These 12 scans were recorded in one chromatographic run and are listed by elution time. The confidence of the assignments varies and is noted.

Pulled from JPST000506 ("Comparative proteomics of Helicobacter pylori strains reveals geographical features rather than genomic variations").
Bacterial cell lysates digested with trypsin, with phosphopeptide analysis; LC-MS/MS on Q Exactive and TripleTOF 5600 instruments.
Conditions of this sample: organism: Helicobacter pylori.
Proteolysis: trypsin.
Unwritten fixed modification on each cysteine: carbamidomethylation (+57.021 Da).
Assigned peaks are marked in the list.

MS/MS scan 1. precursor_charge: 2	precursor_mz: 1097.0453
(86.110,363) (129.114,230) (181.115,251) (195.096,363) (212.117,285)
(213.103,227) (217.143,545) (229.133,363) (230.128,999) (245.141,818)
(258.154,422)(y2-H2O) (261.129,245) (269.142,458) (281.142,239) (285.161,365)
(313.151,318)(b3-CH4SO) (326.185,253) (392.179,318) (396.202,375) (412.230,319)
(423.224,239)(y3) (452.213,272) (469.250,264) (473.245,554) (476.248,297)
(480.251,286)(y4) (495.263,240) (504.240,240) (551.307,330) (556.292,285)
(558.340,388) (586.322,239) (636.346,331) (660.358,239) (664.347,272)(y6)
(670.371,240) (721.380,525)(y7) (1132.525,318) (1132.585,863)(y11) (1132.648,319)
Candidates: {"TQM[+15.9949]PFLDLVPSNLGLAGFEK": "90%"}

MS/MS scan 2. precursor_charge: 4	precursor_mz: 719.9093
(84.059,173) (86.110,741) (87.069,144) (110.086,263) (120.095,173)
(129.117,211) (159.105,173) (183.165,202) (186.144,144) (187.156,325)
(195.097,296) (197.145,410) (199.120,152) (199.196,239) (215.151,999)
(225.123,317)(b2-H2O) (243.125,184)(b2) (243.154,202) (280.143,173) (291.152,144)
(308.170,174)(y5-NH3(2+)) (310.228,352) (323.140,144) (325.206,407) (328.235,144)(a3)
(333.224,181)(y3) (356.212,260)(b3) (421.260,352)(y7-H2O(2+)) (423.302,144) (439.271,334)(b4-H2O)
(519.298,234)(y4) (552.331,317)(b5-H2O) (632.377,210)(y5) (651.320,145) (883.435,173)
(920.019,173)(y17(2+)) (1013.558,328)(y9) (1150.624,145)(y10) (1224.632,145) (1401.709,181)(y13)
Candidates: {"ELLTIIIQNPLNIGHGHGPLNLWSVK": "90%"}

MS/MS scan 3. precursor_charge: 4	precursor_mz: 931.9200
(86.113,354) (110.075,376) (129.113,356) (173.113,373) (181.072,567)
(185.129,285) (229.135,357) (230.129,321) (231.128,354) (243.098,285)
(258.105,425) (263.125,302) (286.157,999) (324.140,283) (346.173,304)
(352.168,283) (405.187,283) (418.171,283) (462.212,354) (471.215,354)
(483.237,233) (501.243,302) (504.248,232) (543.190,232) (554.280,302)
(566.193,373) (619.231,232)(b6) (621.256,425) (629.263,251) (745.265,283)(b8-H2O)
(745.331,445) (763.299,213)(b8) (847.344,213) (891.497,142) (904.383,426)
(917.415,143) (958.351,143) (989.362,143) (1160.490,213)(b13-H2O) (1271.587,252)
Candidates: {"QCGATTSGATTAAATSNSPCFQGNLSLYNEMVSSIK": "60%"}

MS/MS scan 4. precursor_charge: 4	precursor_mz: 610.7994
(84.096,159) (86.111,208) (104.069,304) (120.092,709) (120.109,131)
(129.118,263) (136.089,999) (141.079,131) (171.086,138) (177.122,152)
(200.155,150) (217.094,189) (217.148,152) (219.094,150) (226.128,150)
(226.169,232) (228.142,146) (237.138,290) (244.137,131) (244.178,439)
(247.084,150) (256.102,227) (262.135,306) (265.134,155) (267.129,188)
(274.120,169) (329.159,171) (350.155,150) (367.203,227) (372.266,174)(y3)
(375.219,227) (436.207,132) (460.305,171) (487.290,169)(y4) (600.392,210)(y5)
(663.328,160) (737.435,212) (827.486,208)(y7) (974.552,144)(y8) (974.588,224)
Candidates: {"ADMYTYGFGTDMLFNIIDKPK": "90%"}

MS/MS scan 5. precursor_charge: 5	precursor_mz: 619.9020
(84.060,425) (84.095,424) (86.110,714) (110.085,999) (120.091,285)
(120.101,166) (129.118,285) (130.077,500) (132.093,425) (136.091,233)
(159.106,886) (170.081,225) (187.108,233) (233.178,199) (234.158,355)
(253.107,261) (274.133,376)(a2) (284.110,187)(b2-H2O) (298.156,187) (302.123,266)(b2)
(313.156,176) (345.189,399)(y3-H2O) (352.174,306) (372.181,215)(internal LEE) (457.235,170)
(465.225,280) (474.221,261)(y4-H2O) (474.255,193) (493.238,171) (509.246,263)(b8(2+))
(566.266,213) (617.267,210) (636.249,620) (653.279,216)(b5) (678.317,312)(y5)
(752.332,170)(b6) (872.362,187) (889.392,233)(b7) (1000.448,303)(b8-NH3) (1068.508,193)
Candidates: {"WDVHDVHQILEEYHFIGLADWEESK": "90%"}

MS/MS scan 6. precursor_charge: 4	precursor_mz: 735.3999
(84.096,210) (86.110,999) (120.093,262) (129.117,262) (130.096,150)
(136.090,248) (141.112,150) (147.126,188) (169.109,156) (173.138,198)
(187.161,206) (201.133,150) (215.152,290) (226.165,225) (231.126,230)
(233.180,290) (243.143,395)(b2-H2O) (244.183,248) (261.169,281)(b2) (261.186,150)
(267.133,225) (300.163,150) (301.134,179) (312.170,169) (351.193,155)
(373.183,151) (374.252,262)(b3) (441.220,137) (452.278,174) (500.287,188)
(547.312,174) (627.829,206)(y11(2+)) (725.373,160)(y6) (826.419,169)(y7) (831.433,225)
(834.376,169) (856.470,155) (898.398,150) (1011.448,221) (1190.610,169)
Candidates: {"LFILGESLGGVESLVGIPALM[+15.9949]THACIPK": "60%"}

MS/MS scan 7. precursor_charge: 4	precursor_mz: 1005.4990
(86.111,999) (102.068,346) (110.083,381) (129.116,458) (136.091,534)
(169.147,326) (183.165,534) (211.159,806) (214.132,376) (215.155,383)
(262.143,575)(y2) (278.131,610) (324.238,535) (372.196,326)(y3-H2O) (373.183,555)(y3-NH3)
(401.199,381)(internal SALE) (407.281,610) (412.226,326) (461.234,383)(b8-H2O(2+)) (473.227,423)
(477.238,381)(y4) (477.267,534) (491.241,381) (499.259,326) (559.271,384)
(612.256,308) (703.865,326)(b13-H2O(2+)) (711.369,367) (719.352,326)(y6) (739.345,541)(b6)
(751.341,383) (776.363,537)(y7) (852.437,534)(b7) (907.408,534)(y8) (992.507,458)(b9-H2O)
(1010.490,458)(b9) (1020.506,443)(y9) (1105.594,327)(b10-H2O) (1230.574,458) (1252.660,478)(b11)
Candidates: {"KLECAHISALEATTLLGTM[+15.9949]LGGYNVEPLIMGLESQDK": "90%"}

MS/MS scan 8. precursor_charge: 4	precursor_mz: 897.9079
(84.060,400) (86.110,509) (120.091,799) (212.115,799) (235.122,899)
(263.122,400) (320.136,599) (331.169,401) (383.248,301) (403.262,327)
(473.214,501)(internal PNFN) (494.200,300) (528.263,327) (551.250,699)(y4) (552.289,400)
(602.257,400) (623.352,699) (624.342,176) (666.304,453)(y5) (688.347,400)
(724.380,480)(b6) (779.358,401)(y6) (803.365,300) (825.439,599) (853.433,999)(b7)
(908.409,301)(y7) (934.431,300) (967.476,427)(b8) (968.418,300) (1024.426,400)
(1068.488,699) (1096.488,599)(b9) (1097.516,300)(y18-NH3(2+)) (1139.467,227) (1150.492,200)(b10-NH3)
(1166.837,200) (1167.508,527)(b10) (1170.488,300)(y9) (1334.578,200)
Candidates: {"RVFYTGENEAPNFNLFDYAIGFDELDFNDR": "90%"}

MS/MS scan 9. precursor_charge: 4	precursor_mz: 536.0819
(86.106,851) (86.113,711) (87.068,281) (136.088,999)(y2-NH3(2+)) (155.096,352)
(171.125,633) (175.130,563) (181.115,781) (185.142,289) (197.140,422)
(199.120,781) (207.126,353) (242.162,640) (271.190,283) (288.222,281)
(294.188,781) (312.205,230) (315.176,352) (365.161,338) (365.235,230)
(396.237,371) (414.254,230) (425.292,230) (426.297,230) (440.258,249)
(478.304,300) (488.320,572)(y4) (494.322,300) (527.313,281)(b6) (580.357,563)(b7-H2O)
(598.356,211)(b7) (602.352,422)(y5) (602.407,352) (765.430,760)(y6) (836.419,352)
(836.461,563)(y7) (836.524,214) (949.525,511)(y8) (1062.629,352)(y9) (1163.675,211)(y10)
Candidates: {"ATALGLAVAIPTLIAYNSLLR": "90%"}

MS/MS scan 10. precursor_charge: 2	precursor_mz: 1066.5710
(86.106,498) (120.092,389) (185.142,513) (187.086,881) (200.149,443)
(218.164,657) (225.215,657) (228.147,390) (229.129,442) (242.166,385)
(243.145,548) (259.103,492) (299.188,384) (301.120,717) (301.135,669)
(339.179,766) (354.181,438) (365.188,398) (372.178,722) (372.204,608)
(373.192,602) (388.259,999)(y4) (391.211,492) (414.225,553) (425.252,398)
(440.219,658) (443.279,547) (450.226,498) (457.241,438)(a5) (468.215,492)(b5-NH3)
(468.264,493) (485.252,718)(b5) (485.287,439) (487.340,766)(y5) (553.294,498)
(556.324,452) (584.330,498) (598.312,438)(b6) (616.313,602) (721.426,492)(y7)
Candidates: {"ALGENLVEELLMVSFVGIAK": "45%", "ALGENLVEELLMVSFVGLAK": "45%"}
I/L variants: identical fragment masses.

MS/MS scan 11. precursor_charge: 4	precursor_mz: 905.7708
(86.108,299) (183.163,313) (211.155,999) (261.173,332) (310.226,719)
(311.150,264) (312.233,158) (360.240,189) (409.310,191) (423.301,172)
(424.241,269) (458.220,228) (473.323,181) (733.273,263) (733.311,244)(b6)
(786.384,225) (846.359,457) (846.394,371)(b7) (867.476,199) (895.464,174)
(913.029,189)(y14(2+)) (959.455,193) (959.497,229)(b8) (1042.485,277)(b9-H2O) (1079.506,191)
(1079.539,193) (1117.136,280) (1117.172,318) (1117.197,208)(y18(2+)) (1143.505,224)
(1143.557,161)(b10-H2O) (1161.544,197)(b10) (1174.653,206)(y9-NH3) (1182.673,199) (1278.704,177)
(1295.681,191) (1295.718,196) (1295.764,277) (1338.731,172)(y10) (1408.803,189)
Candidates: {"[+42.0106]-M[+15.9949]GQTKEIITTLLPLVVLFLIFYFLIVRPQR": "60%"}

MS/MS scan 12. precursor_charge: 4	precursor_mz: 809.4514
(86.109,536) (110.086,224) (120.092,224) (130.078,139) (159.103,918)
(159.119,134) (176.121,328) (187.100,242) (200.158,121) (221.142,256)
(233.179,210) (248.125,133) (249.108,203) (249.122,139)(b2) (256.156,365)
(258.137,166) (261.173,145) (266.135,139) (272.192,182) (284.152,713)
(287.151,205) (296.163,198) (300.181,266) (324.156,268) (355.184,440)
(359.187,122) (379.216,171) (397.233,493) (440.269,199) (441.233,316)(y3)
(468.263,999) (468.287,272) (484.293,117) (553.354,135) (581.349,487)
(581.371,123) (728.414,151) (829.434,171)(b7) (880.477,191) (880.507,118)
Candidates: {"FTPWLAIIEGILTAWIPAWLLFIQHWV": "60%"}